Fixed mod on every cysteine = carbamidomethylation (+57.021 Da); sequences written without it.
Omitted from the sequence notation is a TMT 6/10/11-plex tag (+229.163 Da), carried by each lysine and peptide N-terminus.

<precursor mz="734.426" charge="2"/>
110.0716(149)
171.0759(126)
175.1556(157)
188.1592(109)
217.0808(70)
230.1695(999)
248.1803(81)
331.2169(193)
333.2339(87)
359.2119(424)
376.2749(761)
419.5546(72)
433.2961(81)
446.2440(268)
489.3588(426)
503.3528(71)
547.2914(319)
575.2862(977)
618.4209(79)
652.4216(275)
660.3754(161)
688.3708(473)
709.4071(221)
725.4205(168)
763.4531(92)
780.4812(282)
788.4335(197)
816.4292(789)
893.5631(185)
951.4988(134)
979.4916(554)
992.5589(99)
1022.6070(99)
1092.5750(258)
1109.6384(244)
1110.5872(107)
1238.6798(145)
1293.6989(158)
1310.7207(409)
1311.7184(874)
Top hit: ESEIQYLK
Reliability: 0.99
Modified residues: only the fixed ones | Molecular formula: C61[13C]8H112N12[15N]2O20 | Monoisotopic mass: 1466.8386 Da | Intensity explained: 73% | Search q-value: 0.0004 | Source protein: Myosin phosphatase Rho-interacting protein (Mprip, P97434) | Location: 909-916 | Species: Mus musculus | Order taken from the database: none
Marked peaks:
217.08 internal SE
230.17 tag ion
331.22 a1+
359.21 b1+
376.27 y1+
446.24 b2+
489.36 y2+
547.29 a3+
575.29 b3+
652.42 y3+
660.38 a4+
688.37 b4+
725.42 precursor-H2O++
763.45 y4-NH3+
780.48 y4+
788.43 a5+
816.43 b5+
893.56 y5+
951.50 a6+
979.49 b6+
1022.61 y6+
1092.58 b7+
1109.64 y7+

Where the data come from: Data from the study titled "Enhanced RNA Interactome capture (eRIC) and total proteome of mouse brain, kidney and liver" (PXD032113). Taxonomy: Mus musculus. Sample details: strain: C57BL/6J; genotype: wild type. The proteins were cleaved with trypsin. Measured on Orbitrap Fusion Lumos.